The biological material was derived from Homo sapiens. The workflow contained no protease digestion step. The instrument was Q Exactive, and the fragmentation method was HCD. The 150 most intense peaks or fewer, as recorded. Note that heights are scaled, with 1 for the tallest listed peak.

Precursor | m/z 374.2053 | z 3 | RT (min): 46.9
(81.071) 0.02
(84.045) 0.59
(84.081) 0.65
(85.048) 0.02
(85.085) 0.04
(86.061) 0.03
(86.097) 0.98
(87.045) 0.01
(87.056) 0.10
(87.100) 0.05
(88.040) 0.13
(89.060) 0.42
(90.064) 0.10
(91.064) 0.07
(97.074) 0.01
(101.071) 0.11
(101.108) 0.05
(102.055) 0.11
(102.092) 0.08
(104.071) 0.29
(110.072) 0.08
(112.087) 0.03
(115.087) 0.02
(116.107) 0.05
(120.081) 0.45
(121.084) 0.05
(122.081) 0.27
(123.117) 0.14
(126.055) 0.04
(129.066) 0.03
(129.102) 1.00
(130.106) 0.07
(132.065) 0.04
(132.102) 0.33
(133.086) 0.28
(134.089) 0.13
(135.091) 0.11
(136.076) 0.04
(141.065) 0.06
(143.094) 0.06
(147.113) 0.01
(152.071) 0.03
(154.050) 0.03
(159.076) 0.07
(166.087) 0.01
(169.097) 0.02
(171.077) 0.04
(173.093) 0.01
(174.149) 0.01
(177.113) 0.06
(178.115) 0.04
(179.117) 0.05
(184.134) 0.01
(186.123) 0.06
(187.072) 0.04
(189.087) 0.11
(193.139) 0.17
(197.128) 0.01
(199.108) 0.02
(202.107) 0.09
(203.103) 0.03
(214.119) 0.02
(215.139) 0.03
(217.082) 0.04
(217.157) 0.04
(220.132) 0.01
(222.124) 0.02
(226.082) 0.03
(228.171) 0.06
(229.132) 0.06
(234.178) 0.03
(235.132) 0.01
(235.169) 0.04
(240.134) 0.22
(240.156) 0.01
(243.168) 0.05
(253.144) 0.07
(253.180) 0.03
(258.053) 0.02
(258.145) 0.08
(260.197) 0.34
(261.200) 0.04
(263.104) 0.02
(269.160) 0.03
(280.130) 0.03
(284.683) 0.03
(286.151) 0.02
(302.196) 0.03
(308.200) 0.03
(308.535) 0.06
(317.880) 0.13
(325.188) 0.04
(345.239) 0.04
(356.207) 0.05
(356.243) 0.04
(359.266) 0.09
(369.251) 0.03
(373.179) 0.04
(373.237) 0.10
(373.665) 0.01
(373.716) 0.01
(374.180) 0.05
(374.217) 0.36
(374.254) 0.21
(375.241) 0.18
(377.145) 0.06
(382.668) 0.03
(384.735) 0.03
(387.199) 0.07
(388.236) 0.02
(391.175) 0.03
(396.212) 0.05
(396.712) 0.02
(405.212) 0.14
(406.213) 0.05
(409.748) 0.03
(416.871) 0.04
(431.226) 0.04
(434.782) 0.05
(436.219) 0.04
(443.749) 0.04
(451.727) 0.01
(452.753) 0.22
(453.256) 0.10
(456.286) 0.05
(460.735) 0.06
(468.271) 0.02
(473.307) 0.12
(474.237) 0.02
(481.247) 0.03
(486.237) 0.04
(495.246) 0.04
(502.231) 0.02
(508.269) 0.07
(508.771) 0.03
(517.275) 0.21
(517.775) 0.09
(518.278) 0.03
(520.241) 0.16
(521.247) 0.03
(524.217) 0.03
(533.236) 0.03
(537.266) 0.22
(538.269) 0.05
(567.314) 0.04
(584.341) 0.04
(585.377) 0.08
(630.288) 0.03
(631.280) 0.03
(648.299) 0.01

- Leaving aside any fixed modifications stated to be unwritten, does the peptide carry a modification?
  Negative.

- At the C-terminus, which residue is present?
  Leucine or isoleucine, symbol L/I.

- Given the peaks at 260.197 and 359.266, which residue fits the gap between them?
  The gap equals 99.069 and corresponds to valine (V), which has a residue mass of 99.068.

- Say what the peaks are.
  132.102 y1, 260.197 y2, 359.266 y3, 473.307 y4, 258.145 b2, 405.212 b3, 520.241 b4, 648.299 b5, 243.168 y2-17, 456.286 y4-17, 584.341 y5-17, 240.134 b2-18, 387.199 b3-18, 502.231 b4-18, 630.288 b5-18, 101.108 a1, 84.045 Imm-E-18, 84.081 Imm-K-17, 86.097 Imm-L/I, 87.056 Imm-N, 88.040 Imm-D, 101.071 Imm-Q, 102.055 Imm-E, 120.081 Imm-F, 85.048 Imm-E-18 isotope, 85.085 Imm-K-17 isotope, 87.100 Imm-L/I isotope, 121.084 Imm-F isotope, 261.200 y2 isotope, 406.213 b3 isotope, 521.247 b4 isotope

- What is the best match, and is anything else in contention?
  #1 KEFDQNVKL 99%

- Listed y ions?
  y1, y2, y3 and y4.

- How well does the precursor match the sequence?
  Calculated m/z 374.2048 implies an error of +1.5 ppm.